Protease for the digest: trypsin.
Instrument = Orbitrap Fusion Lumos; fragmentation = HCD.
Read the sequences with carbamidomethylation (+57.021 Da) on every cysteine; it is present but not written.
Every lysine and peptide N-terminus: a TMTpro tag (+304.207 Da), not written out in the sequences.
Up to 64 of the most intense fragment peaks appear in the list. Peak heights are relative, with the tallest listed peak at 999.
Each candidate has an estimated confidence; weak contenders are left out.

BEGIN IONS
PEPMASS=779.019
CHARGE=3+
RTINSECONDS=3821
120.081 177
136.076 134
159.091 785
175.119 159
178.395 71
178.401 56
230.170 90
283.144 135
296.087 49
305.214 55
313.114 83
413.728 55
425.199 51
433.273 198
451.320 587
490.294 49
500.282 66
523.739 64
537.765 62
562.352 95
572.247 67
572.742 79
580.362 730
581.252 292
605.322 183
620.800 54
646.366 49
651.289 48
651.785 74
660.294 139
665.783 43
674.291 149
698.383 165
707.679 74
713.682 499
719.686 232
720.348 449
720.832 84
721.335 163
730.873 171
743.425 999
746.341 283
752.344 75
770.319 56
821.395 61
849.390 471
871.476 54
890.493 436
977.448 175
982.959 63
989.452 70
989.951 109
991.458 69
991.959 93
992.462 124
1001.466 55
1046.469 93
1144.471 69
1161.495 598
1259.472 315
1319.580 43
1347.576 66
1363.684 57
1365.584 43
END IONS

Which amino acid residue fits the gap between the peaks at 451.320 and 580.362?
Gap: 129.042 | Match: glutamate (E) | Residue mass: 129.043

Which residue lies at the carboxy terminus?
Lysine, K.

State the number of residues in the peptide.
The peptide is 13 residues long.

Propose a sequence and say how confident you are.
QGDDEQS(+79.97)DWFYEK (0.99)

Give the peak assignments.
120.081 [immonium F], 136.076 [immonium Y], 159.091 [immonium W], 305.214 [cleaved tag], 433.273 [b1], 451.320 [y1], 490.294 [b2], 562.352 [y2-H2O], 580.362 [y2], 605.322 [b3], 720.348 [b4], 743.425 [y3], 821.395 [a5], 849.390 [b5], 890.493 [y4], 977.448 [b6], 1046.469 [b7-H3PO4], 1161.495 [b8-H3PO4], 1259.472 [b8], 1347.576 [b9-H3PO4]

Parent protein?
G patch domain-containing protein 2 (GPATCH2, Q9NW75), residues 278 to 290.

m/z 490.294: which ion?
For m/z 490.294, the assignment is b2: the first 2 residues (QG), charge 1+.

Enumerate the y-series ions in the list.
y1, y2, y3 and y4.

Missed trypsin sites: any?
It has none.